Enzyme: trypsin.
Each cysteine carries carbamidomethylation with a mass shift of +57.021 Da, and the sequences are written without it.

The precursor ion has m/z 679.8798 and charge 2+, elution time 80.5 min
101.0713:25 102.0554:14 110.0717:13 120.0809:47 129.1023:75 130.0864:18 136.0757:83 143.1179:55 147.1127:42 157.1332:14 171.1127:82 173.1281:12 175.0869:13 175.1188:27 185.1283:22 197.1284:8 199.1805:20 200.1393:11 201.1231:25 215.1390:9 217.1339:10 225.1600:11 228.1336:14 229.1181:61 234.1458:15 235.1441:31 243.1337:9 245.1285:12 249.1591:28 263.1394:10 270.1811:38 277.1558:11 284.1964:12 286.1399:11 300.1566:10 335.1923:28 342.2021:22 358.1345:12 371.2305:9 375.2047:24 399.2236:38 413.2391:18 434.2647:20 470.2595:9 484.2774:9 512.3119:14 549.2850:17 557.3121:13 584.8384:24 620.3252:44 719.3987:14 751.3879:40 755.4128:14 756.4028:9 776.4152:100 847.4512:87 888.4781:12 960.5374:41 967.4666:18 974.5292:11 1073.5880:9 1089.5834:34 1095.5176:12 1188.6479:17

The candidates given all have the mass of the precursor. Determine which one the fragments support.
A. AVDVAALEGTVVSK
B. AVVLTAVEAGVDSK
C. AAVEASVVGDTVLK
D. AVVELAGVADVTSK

The answer is D, AVVELAGVADVTSK. Matched fragment ions of the b and y series: 6 for A, 6 for B, 1 for C and 16 for D.

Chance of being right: 99%
Fragment annotation: y1 (147.1127) | y2 (234.1458) | y3 (335.1923) | y4 (434.2647) | y5 (549.2850) | y6 (620.3252) | y7 (719.3987) | y8 (776.4152) | y9 (847.4512) | y10 (960.5374) | y11 (1089.5834) | y12 (1188.6479) | b2 (171.1127) | b3 (270.1811) | b4 (399.2236) | b5 (512.3119) | y1-H2O (129.1023) | y1-NH3 (130.0864) | a2 (143.1179) | a4 (371.2305) | LA-CO internal (157.1332) | VT-CO internal (173.1281) | LA internal (185.1283) | VT internal (201.1231) | EL-CO internal (215.1390) | AGV internal (228.1336) | VE internal (229.1181) | EL internal (243.1337) | VAD internal (286.1399) | VEL internal (342.2021) | VELA internal (413.2391) | immonium E (102.0554)